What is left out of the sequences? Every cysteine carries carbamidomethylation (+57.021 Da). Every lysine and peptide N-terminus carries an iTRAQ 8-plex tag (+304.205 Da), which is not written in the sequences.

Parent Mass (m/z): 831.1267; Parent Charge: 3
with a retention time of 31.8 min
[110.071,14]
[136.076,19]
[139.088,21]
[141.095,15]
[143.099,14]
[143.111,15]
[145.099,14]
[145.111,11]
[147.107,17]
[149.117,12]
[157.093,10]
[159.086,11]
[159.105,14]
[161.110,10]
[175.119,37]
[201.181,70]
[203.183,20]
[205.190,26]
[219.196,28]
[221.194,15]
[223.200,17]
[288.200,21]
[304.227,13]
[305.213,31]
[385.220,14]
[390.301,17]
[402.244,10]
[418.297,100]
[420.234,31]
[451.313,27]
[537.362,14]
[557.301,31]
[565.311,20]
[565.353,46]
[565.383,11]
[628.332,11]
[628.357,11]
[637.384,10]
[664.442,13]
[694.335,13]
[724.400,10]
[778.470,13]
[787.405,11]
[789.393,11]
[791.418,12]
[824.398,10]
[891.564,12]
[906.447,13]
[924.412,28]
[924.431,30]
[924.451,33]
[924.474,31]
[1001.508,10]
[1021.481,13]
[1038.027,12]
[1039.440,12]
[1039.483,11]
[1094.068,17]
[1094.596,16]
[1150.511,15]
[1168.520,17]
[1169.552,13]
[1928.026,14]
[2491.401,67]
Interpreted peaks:
m/z 175.119: y1
m/z 288.200: y2
m/z 402.244: y3
m/z 565.311: y4
m/z 924.451: y7
m/z 1039.483: y8
m/z 1168.520: y9
m/z 418.297: b1
m/z 664.442: b3
m/z 778.470: b5
m/z 891.564: b6
m/z 385.220: y3-NH3
m/z 906.447: y7-H2O
m/z 1150.511: y9-H2O
m/z 1094.068: b14-NH3(2+)
m/z 390.301: a1
m/z 537.362: a2
m/z 136.076: immonium Y
m/z 305.213: tag ion
Interpretation: IFVGGIKEDTEEYNLR
Match confidence: almost certain
Formula: C98[13C]14H179N27[15N]2O34
Intensity explained: 33%
Organism: Felis catus
Precursor neutral mass: 2490.358 Da
Stretches of unproven order: F2-V3, T10-E12

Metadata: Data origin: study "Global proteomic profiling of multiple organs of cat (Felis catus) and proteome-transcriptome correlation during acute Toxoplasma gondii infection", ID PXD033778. Sampled organism(s): Felis catus. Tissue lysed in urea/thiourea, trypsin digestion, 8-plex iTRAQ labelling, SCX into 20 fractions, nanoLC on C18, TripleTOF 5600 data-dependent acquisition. Conditions of this sample: time: 7 days post-infection. Protease: trypsin. Run on TripleTOF 5600.